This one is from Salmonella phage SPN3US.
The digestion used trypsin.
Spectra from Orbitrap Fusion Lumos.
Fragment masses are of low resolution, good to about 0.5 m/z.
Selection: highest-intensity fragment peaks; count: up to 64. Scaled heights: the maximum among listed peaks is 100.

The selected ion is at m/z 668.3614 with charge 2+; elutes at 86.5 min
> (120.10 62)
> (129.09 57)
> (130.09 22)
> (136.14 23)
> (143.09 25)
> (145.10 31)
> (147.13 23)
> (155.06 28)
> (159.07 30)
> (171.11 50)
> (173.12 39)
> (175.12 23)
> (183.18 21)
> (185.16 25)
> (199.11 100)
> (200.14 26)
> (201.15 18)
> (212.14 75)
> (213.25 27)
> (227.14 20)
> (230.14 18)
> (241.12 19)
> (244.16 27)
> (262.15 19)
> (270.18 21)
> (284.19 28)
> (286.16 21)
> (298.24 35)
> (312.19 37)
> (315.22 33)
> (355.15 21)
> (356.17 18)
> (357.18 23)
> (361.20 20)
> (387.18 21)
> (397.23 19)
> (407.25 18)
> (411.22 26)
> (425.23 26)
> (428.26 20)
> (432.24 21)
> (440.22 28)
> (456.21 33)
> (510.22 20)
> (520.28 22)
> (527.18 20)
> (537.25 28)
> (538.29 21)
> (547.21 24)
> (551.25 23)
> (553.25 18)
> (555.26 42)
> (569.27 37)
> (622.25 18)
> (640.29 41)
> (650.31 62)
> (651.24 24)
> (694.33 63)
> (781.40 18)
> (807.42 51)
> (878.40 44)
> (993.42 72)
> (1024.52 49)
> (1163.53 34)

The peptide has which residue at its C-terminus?
Lysine, symbol K.

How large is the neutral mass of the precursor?
Taking the proton mass 1.00728 off the m/z and then multiplying by 2 gives 1334.708 Da.

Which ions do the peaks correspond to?
120.10 → immonium F
129.09 → y1-H2O
145.10 → a2
147.13 → y1
155.06 → b2-H2O
173.12 → b2
230.14 → b3
361.20 → y3
432.24 → y4
440.22 → b5-H2O or y8²⁺
547.21 → y5
694.33 → y6
807.42 → y7
878.40 → y8
993.42 → y9
1163.53 → y11

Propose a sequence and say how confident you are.
ATGLDALFDATLK
Certainty: 0.99

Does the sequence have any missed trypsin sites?
Zero.

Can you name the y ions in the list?
y1, y3, y4, y5, y6, y7, y8, y9 and y11.

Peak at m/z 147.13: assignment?
The ion y1 gives the peak at m/z 147.13; it corresponds to the last residue (K), charge 1+.

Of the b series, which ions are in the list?
b2 and b3.